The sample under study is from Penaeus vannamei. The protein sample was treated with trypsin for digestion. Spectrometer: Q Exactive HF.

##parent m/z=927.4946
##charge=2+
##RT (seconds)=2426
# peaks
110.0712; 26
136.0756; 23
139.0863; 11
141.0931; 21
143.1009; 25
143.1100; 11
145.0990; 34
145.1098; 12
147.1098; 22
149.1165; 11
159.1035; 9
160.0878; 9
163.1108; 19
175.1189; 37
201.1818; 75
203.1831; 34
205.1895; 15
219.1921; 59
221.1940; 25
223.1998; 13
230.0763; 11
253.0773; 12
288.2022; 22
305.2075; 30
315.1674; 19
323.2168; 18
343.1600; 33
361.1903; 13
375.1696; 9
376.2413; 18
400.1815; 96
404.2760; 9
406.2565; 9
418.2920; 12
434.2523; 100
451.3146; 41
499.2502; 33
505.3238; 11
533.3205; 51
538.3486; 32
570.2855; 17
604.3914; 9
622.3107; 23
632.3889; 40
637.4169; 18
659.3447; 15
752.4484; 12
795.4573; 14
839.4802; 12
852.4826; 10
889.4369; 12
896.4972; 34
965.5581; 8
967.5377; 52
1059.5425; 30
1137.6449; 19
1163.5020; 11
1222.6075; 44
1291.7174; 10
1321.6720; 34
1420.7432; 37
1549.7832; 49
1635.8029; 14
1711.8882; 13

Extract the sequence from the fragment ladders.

The precursor has m/z 927.4946 and charge 2+, which gives a neutral mass of 1852.975 Da.

y ions read from the C-terminal end; the starting point is water plus a proton (19.018):
y1 175.1189: +156.1011 = R
y2 288.2022: +113.0833 = L/I
y ion 659.3447: +371.1425 = unidentified residues
y ion 889.4369: +230.0922 = a mass that would fit E + T, or M + V
y ion 1059.5425: +170.1056 = a mass that would fit A + V, or G + L/I
y ion 1222.6075: +163.0650 = Y
y ion 1321.6720: +99.0645 = V
y ion 1420.7432: +99.0712 = V
Gap from the last y ion to MH+: 433.24 = E with the terminal +304.21

Reading the b ions from the N-terminus, with a proton (1.007) as the start:
b1 434.2523: +433.2450 = E with the terminal +304.21
b2 533.3205: +99.0682 = V
b3 632.3889: +99.0684 = V
b4 795.4573: +163.0684 = Y
b5 852.4826: +57.0253 = G
b6 965.5581: +113.0755 = L/I

Together the steps give (itraq8)-EVVYGL<gap 230.0922><gap 371.1425>LR, with each open stretch written as its mass. L = Leu or Ile.

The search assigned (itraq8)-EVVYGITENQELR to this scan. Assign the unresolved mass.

TE accounts for the 230.0922 gap (calc. 230.090).
NQE accounts for the 371.1425 gap (calc. 371.144).
Its calculated mass is 1852.984 Da, and the precursor gives 1852.975.

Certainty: confident
Peak assignments: 136.0756 -> imm Y | 175.1189 -> y1 | 288.2022 -> y2 | 406.2565 -> a1 | 434.2523 -> b1 | 505.3238 -> a2 | 533.3205 -> b2 | 604.3914 -> a3 | 632.3889 -> b3 | 659.3447 -> y5 | 795.4573 -> b4 | 852.4826 -> b5 | 889.4369 -> y7 | 965.5581 -> b6 | 1059.5425 -> y9 | 1222.6075 -> y10 | 1321.6720 -> y11 | 1420.7432 -> y12 | 1549.7832 -> b11-NH3